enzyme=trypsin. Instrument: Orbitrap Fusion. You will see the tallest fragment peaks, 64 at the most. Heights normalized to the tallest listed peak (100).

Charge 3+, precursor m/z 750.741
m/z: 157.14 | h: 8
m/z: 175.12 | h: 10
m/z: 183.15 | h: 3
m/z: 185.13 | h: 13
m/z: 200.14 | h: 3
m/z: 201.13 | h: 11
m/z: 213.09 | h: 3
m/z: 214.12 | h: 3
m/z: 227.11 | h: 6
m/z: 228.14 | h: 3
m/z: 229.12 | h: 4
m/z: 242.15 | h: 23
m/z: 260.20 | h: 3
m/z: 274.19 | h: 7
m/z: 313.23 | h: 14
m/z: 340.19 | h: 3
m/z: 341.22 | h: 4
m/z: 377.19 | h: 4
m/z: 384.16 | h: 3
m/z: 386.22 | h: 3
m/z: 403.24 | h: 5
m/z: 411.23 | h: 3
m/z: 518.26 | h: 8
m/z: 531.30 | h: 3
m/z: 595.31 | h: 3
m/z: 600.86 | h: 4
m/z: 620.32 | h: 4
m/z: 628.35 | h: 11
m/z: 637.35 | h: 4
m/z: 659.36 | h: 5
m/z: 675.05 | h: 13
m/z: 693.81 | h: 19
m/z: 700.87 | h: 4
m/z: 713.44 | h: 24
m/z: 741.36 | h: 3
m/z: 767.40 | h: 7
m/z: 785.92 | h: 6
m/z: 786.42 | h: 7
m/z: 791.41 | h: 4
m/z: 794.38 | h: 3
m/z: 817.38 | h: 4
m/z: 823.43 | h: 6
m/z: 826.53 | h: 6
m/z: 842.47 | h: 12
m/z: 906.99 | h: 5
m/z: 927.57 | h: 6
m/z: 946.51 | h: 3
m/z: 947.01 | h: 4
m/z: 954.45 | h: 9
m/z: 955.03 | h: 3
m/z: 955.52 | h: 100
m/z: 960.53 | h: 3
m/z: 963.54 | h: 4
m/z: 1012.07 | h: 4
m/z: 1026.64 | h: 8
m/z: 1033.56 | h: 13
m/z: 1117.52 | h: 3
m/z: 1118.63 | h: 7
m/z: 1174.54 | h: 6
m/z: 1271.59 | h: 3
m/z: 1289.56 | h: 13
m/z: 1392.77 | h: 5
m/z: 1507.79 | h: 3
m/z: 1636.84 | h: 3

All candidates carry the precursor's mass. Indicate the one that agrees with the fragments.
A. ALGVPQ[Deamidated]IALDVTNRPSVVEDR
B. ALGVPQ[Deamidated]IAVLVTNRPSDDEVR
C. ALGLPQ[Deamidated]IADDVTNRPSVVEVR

Best fit: B

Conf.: 98%
What each peak is: 175.12 (y(1)), 274.19 (y(2)), 403.24 (y(3)), 518.26 (y(4)), 817.38 (y(7)), 700.87 (y(12)++), 785.92 (y(14)++), 842.47 (y(15)++), 906.99 (y(16)++), 955.52 (y(17)++), 1033.56 (y(19)++), 185.13 (b(2)), 242.15 (b(3)), 341.22 (b(4)), 946.51 (y(17)-H2O++), 157.14 (a(2)), 313.23 (a(4)), 201.13 (int VT), 227.11 (int PQ[Deamidated]), 229.12 (int EV), 340.19 (int PQ[Deamidated]I), 411.23 (int PQ[Deamidated]IA), 786.42 (y(14)++ M+1), 947.01 (y(17)-H2O++ M+1)